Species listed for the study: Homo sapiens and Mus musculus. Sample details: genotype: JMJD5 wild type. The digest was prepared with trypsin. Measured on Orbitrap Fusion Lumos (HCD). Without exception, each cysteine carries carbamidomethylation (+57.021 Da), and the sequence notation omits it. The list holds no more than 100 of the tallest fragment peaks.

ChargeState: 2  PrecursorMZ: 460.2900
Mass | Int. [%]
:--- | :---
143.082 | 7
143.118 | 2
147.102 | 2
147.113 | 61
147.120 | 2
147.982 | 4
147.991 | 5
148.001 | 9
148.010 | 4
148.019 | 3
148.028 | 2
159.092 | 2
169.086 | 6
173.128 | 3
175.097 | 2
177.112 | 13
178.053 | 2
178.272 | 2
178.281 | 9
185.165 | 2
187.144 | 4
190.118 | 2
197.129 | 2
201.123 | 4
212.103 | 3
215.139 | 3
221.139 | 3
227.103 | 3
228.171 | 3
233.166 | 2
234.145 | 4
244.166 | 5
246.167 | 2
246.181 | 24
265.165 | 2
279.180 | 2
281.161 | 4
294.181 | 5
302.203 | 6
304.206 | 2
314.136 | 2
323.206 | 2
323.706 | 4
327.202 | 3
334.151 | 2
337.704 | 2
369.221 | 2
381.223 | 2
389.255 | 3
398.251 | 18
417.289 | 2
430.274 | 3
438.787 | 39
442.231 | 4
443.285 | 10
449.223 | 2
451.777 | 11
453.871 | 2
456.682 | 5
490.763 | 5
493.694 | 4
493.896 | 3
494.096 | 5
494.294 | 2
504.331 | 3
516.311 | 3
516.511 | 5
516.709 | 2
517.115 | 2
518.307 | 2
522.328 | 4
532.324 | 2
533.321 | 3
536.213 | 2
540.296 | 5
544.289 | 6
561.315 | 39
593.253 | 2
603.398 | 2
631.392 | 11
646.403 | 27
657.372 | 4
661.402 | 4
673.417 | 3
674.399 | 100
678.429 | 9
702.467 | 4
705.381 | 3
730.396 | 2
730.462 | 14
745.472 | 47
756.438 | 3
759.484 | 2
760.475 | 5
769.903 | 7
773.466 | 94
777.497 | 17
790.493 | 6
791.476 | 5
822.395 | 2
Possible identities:
- (carb)-VVRYLVK 0.90
PTMs: carbamylation on the N-terminus
Calculated monoisotopic mass: 918.5651 Da
Bonds covered: 6 of 6
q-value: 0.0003
Residues whose order the peaks leave open: none
Fragment ions:
- y1, 147.113
- y2, 246.181
- y4, 522.328
- y5, 678.429
- y6, 777.497
- y6++, 389.255
- b1, 143.082
- b3, 398.251
- b4, 561.315
- b4++, 281.161
- b5, 674.399
- b5++, 337.704
- b6, 773.466
- y2-H2O, 228.171
- y5-NH3, 661.402
- y6-NH3, 760.475
- b3-NH3, 381.223
- b4-NH3, 544.289
- b5-NH3, 657.372
- b6-NH3, 756.438
- a4, 533.321
- a5, 646.403
- a6, 745.472
- precursor-NH3++, 451.777
- internal-VRYL, 532.324